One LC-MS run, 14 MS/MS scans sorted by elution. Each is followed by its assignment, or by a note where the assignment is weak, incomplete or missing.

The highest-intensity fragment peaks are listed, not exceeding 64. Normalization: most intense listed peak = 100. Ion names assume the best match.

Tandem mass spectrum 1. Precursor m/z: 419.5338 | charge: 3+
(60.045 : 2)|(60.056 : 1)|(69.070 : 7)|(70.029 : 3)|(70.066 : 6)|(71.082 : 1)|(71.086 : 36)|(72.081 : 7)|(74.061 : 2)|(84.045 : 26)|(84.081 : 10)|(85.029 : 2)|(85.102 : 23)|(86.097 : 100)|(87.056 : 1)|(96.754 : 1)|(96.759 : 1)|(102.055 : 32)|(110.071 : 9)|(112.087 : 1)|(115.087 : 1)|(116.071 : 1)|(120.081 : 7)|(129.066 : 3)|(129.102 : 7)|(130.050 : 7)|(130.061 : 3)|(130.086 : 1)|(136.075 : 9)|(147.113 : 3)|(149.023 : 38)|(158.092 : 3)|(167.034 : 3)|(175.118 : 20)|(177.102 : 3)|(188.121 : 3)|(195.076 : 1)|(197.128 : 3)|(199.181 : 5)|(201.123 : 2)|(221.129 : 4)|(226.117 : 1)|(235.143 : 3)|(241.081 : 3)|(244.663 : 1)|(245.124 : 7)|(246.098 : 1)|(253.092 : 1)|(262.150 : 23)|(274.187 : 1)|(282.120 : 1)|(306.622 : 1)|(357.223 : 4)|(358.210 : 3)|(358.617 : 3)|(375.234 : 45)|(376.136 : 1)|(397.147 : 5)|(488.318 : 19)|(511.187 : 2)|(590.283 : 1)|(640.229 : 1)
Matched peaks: 175.118 [y1], 262.150 [y2], 375.234 [y3], 188.121 [y3²⁺], 488.318 [y4], 244.663 [y4²⁺], 282.120 [b3], 397.147 [b4], 511.187 [b5], 640.229 [b6], 158.092 [y1-NH3], 245.124 [y2-NH3], 357.223 [y3-H2O], 358.210 [y3-NH3], 376.136 [b7-H2O²⁺], 201.123 [internal IS], 253.092 [internal HD], 60.045 [S immonium], 84.045 [E-H2O immonium], 86.097 [L/I immonium], 87.056 [N immonium], 102.055 [E immonium], 110.071 [H immonium], 112.087 [R-NH3 immonium]
Candidate sequences:
- GSHDNEEIISR: 99%
Intensity explained: 59%

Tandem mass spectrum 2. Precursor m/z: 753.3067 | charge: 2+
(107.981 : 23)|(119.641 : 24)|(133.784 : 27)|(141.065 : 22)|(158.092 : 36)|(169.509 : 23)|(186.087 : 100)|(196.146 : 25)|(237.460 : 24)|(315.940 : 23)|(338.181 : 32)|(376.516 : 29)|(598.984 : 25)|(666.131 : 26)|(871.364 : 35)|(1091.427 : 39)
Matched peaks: 338.181 [y2], 871.364 [y7], 186.087 [b2], 158.092 [a2]
Candidate sequences:
- NANDGYGNM(ox)QSYR: 90%
Intensity explained: 39%

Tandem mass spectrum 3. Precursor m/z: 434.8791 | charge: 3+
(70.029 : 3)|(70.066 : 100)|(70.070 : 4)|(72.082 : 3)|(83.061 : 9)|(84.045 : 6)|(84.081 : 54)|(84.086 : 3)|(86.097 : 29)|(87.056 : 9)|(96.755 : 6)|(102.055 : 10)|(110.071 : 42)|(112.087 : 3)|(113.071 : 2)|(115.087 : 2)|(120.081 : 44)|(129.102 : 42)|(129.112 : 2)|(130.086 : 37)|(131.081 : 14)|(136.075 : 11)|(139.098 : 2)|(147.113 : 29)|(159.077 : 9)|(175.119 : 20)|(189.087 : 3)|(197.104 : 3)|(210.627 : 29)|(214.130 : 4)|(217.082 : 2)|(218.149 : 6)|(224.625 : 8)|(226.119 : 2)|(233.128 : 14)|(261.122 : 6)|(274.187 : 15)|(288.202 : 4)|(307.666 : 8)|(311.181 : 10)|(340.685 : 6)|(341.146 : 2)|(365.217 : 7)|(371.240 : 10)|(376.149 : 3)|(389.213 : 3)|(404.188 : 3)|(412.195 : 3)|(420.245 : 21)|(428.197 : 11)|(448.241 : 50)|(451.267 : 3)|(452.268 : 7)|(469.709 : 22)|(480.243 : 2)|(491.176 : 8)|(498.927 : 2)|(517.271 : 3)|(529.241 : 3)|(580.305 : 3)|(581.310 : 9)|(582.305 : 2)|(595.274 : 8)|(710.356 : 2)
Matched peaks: 147.113 [y1], 218.149 [y2], 365.217 [y3], 480.243 [y4], 595.274 [y5], 428.197 [y7²⁺], 214.130 [b2], 311.181 [b3], 448.241 [b4], 224.625 [b4²⁺], 412.195 [b7²⁺], 469.709 [b8²⁺], 129.102 [y1-H2O], 130.086 [y1-NH3], 197.104 [b2-NH3], 129.112 [a1], 420.245 [a4], 233.128 [internal PY-CO], 261.122 [internal PY], 376.149 [internal PYD], 491.176 [internal PYDD], 70.066 [P immonium], 84.081 [K-NH3 immonium], 110.071 [H immonium], 112.087 [R-NH3 immonium], 120.081 [F immonium], 136.075 [Y immonium]
Candidate sequences:
- RGPHPYDDFAK: 99%
Intensity explained: 68%

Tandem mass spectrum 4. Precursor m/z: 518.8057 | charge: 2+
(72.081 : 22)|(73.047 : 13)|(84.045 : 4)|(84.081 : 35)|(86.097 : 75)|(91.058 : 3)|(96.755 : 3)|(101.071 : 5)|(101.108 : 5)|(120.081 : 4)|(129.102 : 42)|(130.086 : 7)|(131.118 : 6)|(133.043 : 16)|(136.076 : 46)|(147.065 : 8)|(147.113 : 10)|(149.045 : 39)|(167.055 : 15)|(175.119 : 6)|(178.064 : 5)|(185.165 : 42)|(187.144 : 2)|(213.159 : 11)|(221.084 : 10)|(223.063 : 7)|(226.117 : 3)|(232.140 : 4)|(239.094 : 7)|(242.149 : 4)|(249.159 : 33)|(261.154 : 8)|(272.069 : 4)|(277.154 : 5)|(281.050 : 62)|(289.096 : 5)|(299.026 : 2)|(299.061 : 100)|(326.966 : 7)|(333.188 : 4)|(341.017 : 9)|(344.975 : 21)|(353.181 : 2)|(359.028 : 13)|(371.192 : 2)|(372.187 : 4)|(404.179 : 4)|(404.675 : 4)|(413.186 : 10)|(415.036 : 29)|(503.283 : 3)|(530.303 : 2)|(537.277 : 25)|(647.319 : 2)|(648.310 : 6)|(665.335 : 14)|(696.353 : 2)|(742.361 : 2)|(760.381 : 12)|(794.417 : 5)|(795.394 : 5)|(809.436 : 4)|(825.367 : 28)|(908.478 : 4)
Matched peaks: 147.113 [y1], 696.353 [y6], 809.436 [y7], 129.102 [y1-H2O], 130.086 [y1-NH3], 101.108 [a1], 72.081 [V immonium], 84.081 [K-NH3 immonium], 86.097 [L/I immonium], 136.076 [Y immonium]
Candidate sequences:
- KVIDYVTAK: 90%
Intensity explained: 28%
Likely also present: VIC(cam)QGFTGR/2 at m/z 519.26, with 175.119 [y1], 213.159 [b2], 232.140 [y2], 333.188 [y3], 537.277 [y5], 665.335 [y6], 825.367 [y7]

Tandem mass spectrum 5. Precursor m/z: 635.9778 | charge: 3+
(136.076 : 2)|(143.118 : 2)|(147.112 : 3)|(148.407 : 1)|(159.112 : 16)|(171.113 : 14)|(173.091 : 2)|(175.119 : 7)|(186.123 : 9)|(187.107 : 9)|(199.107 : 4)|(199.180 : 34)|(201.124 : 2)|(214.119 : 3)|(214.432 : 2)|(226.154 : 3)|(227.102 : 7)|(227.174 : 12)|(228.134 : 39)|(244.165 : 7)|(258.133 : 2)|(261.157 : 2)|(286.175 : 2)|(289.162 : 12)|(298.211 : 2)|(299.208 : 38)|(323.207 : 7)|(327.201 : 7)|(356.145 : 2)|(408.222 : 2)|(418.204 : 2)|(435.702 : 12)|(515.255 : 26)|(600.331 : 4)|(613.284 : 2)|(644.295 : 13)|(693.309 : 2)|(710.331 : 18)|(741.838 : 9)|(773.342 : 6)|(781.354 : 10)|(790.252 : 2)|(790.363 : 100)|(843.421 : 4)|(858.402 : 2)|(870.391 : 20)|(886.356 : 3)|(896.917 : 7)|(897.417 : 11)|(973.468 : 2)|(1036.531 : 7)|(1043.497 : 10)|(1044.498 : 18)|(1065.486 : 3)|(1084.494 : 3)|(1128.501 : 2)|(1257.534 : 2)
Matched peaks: 175.119 [y1], 289.162 [y2], 418.204 [y3], 515.255 [y4], 258.133 [y4²⁺], 644.295 [y5], 773.342 [y6], 870.391 [y7], 435.702 [y7²⁺], 1257.534 [y10], 693.309 [y11²⁺], 741.838 [y12²⁺], 790.363 [y13²⁺], 896.917 [y16²⁺], 171.113 [b2], 228.134 [b3], 327.201 [b4], 1036.531 [b10], 781.354 [y13-H2O²⁺], 143.118 [a2], 299.208 [a4], 199.107 [internal EP-CO], 214.119 [internal GGV], 226.154 [internal PK], 227.102 [internal EP], 323.207 [internal PPK], 356.145 [internal EEP], 613.284 [internal PKEEE], 710.331 [internal PPKEEE], 897.417 [y16²⁺ M+1]
Candidate sequences:
- IGGVPPKEEEPEEPENR: 99%
Intensity explained: 71%

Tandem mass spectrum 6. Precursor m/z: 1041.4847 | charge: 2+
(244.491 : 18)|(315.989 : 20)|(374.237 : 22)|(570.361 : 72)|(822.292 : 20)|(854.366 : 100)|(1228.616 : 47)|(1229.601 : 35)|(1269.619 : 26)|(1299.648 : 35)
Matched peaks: 374.237 [y3], 570.361 [y5], 1228.616 [y11], 1299.648 [y12], 854.366 [b8]
Candidate sequences:
- (ac)-SDSEKGHAPETSDEPVNLK: 60%

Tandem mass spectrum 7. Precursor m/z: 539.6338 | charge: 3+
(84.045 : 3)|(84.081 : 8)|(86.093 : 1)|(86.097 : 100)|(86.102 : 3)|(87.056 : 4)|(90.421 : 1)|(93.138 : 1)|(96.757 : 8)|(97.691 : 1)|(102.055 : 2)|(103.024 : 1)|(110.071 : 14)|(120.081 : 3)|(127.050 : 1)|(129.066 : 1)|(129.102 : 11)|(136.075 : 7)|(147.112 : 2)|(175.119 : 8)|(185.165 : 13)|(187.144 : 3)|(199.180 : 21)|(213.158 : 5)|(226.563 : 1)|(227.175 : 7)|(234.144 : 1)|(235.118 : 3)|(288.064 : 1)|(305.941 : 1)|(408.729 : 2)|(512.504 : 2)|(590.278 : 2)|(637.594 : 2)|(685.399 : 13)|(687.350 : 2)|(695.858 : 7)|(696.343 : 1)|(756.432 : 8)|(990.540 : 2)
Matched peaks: 175.119 [y1], 685.399 [y6], 756.432 [y7], 990.540 [y9], 695.858 [y13²⁺], 227.175 [b2], 687.350 [y13-NH3²⁺], 199.180 [a2], 185.165 [internal IV-CO], 213.158 [internal IV], 235.118 [internal PH], 86.097 [L/I immonium], 87.056 [N immonium], 110.071 [H immonium]
Candidate sequences:
- ILTANNPHAPSNIVR: 90%
Intensity explained: 74%

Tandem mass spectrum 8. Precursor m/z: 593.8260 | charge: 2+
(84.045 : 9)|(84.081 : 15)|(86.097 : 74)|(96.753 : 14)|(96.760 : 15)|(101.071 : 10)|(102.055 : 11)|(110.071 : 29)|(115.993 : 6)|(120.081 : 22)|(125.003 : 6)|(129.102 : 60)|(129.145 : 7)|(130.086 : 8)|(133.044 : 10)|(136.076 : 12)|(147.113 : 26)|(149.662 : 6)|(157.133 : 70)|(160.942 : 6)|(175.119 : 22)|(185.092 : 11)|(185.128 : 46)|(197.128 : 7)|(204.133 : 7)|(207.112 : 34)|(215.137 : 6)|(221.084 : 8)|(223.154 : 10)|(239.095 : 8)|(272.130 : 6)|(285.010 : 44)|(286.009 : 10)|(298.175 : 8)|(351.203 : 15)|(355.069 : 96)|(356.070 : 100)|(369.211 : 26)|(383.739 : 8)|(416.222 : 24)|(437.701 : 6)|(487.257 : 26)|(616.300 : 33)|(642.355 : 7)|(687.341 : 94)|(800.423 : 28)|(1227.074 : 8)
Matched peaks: 175.119 [y1], 416.222 [y4], 487.257 [y5], 616.300 [y6], 687.341 [y7], 800.423 [y8], 185.128 [b2], 369.211 [b4-H2O], 157.133 [a2], 84.045 [E-H2O immonium], 86.097 [L/I immonium], 102.055 [E immonium]
Candidate sequences:
- AITTLAEAPSGR: 99%
Intensity explained: 41%

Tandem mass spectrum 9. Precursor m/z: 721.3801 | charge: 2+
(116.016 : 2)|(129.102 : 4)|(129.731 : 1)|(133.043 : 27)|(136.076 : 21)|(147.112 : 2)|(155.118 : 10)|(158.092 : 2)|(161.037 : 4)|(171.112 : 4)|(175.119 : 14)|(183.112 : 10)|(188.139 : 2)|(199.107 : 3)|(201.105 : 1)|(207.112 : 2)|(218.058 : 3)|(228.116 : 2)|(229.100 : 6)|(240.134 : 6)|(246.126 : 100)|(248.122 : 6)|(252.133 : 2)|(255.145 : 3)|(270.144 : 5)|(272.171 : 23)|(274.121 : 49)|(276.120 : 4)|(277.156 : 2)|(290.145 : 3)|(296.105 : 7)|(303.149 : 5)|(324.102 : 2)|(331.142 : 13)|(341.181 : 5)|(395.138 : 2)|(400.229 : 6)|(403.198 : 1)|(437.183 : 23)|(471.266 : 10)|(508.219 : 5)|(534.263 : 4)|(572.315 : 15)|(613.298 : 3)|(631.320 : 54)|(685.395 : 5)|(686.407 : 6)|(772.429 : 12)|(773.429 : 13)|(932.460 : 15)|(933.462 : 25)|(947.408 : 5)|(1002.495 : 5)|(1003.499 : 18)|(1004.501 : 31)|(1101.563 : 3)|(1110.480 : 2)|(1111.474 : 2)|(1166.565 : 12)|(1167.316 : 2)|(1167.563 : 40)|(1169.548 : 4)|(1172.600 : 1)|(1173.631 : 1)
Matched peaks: 147.112 [y1], 1002.495 [y8], 1101.563 [y9], 1172.600 [y10], 199.107 [b2], 270.144 [b3], 341.181 [b4], 129.102 [y1-H2O], 252.133 [b3-H2O], 171.112 [a2]
Candidate sequences:
- TPAAVLEENEQLK: 90%
Intensity explained: 5%
Likely also present: C(cam)LYAC(cam)SLTAQPR/2 at m/z 720.34, with 175.119 [y1], 272.171 [y2], 274.121 [b2], 400.229 [y3], 437.183 [b3], 471.266 [y4], 508.219 [b4], 572.315 [y5], 685.395 [y6], 772.429 [y7], 932.460 [y8], 1003.499 [y9]

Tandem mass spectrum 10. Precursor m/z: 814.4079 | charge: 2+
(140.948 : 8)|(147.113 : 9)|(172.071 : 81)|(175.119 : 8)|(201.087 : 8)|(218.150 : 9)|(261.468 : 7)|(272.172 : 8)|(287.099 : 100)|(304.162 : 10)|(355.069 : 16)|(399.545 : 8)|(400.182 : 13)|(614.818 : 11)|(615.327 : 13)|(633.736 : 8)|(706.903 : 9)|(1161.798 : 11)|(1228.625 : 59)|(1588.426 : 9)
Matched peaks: 147.113 [y1], 218.150 [y2], 1228.625 [y12], 614.818 [y12²⁺], 172.071 [b2], 287.099 [b3], 400.182 [b4]
Candidate sequences:
- NGDLPSTGGDIFVHAK: 90%
Intensity explained: 70%

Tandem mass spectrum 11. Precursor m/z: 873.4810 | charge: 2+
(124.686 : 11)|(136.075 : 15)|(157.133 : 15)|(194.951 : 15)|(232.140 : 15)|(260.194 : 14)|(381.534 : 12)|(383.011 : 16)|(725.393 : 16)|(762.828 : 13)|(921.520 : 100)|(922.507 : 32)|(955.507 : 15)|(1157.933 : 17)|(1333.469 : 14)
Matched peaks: 260.194 [y2], 921.520 [y9], 922.507 [b9], 157.133 [a2]
Candidate sequences:
- AINPTQTVPAIAHGDLK: 60%

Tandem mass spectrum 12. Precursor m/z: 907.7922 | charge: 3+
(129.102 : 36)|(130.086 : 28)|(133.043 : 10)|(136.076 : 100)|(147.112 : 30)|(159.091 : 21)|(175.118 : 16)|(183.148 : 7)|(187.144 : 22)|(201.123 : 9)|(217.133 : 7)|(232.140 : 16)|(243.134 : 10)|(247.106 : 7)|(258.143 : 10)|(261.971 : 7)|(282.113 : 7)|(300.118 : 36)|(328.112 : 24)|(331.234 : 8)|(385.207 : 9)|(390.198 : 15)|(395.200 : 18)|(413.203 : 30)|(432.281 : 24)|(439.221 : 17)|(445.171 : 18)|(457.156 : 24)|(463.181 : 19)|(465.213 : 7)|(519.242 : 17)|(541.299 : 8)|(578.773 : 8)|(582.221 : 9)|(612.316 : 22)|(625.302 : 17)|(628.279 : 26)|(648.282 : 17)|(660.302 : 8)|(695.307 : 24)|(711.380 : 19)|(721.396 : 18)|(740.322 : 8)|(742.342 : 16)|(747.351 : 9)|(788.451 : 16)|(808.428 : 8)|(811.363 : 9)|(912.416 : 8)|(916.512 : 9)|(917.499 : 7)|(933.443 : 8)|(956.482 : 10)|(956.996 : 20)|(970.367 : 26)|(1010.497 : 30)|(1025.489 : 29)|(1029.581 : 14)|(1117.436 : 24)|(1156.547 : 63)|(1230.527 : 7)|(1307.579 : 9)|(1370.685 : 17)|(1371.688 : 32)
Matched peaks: 147.112 [y1], 465.213 [y4], 628.279 [y5], 912.416 [y8], 1156.547 [y10], 578.773 [y10²⁺], 395.200 [b4], 721.396 [b7], 808.428 [b8], 129.102 [y1-H2O], 130.086 [y1-NH3], 711.380 [y13-H2O²⁺], 439.221 [b9-H2O²⁺], 258.143 [internal SLG], 133.043 [C(cam) immonium], 136.076 [Y immonium]
Candidate sequences:
- SGHIINVSSLGGC(cam)IAVPFNAVYC(cam)ASK: 90%
Intensity explained: 35%

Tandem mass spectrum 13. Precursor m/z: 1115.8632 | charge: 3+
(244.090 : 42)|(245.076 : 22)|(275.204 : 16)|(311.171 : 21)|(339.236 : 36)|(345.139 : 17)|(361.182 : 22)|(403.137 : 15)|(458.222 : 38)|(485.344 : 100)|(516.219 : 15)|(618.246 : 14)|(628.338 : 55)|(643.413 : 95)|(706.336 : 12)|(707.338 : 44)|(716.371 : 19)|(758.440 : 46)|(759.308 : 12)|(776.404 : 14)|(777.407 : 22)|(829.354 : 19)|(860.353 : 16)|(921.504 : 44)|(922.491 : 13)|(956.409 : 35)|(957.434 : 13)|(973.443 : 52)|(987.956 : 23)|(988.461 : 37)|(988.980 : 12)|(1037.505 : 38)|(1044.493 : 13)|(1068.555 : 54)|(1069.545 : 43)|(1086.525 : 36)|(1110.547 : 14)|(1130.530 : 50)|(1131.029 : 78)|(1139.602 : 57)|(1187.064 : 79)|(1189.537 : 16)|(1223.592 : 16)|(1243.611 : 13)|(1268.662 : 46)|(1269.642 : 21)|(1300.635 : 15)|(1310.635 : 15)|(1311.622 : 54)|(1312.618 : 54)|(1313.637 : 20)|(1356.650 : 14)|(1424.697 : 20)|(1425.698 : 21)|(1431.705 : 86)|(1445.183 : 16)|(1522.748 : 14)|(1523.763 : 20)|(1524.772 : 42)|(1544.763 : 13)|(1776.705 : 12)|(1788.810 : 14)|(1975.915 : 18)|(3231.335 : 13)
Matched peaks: 275.204 [y2], 485.344 [y4], 643.413 [y6], 758.440 [y7], 921.504 [y8], 1068.555 [y9], 1139.602 [y10], 1268.662 [y11], 1431.705 [y12], 716.371 [y12²⁺], 1544.763 [y13], 987.956 [y17²⁺], 1037.505 [y18²⁺], 1130.530 [y20²⁺], 1187.064 [y21²⁺], 1243.611 [y22²⁺], 1300.635 [y23²⁺], 458.222 [b4], 618.246 [b5], 860.353 [b7], 973.443 [b8], 1086.525 [b9], 707.338 [y12-H2O²⁺], 311.171 [b3-H2O], 956.409 [b8-NH3], 244.090 [internal NE], 245.076 [internal ED], 339.236 [internal PLK], 345.139 [internal TNE], 403.137 [internal C(cam)QN], 516.219 [internal C(cam)QNI], 988.461 [y17²⁺ M+1], 1131.029 [y20²⁺ M+1]
Candidate sequences:
- LTNEC(cam)QNILGEVGEDEIYEAFYDGTPLKK: 99%
Intensity explained: 66%

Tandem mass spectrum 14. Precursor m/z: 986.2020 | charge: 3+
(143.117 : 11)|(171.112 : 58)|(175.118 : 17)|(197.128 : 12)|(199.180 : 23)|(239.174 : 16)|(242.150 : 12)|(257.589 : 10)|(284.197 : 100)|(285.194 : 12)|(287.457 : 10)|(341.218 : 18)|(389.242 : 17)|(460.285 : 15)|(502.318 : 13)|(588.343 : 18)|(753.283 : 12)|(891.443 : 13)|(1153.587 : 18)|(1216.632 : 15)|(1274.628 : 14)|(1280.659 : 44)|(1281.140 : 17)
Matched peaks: 389.242 [y3], 502.318 [y4], 1216.632 [y23²⁺], 1280.659 [y25²⁺], 171.112 [b2], 284.197 [b3], 143.117 [a2], 242.150 [internal IGA]
Candidate sequences:
- VAIIGAGASGLTSLKEC(cam)LDEGIEAVILEK: 60%

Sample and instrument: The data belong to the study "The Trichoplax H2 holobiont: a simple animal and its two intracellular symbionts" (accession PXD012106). Species: Trichoplax sp. H2. Sample details: material: whole animals. Digestion was done with trypsin. Fragmentation was carried out by HCD, with Q Exactive as the instrument.